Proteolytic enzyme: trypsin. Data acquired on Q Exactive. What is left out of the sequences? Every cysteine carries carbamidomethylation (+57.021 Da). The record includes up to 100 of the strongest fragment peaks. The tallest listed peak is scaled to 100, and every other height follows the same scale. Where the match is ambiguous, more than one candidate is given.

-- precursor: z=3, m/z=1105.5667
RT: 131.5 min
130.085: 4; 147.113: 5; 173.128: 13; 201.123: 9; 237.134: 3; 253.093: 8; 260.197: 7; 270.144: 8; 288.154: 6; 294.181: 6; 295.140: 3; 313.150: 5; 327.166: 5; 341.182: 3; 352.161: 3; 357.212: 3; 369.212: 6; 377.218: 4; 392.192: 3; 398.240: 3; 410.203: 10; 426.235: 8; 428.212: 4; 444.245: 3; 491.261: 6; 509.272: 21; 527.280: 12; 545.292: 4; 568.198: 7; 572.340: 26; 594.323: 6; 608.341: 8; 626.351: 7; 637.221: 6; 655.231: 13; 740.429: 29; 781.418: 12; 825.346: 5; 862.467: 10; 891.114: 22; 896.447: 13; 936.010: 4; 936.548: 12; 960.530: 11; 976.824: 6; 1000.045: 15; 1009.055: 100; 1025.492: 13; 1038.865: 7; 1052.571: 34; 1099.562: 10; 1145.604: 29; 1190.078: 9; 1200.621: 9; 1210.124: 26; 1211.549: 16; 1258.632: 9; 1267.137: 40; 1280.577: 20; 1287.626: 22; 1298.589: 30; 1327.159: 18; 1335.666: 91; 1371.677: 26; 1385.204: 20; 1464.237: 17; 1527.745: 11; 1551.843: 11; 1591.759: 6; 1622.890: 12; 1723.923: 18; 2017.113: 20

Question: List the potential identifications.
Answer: TVSVSAVHDEGESPPVTAQETTRPVPAPTNLK, secure, 99%

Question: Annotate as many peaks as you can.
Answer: 147.113: y1, 260.197: y2, 572.340: y5, 740.429: y7, 936.548: y9, 1551.843: y14, 1622.890: y15, 1723.923: y16, 862.467: y16²⁺, 960.530: y18²⁺, 2017.113: y19, 1009.055: y19²⁺, 1052.571: y20²⁺, 1145.604: y22²⁺, 1210.124: y23²⁺, 1038.865: y30³⁺, 201.123: b2, 288.154: b3, 545.292: b6, 781.418: b8, 896.447: b9, 1025.492: b10, 1211.549: b12, 1298.589: b13, 1591.759: b16, 1190.078: b23²⁺, 130.085: y1-NH3, 357.212: y3-NH3, 1000.045: y19-H2O²⁺, 1258.632: y24-H2O²⁺, 1327.159: y25-H2O²⁺, 270.144: b3-H2O, 369.212: b4-H2O, 527.280: b6-H2O, 626.351: b7-H2O, 1280.577: b13-H2O, 173.128: a2, 1099.562: parent-H2O³⁺, 237.134: internal VH, 253.093: internal HD, 294.181: internal PPV, 295.140: internal PTN-H2O, 313.150: internal PTN, 352.161: internal VHD, 426.235: internal PTNL, 594.323: internal PPVTAQ